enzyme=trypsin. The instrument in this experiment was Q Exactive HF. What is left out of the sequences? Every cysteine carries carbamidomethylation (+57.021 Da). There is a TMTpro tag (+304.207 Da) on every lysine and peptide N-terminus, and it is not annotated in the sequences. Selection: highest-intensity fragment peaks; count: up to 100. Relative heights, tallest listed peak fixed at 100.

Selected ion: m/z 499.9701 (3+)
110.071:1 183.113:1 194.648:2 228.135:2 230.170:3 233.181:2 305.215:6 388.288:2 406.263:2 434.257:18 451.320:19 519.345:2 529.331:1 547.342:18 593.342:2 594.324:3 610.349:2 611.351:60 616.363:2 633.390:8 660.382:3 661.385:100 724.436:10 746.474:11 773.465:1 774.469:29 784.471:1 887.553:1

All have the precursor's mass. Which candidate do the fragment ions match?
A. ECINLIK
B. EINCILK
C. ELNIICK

The answer is ELNIICK, option C. Matches (b and y ions) = 2 for A, 4 for B and 8 for C.

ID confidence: 0.99
Ion assignments:
- 228.135: LN internal
- 305.215: whole tag
- 406.263: a1
- 434.257: b1
- 451.320: y1
- 519.345: a2
- 529.331: b2-H2O
- 547.342: b2
- 593.342: y2-H2O
- 594.324: y2-NH3
- 611.351: y2
- 633.390: a3
- 661.385: b3
- 724.436: y3
- 746.474: a4
- 774.469: b4
- 887.553: b5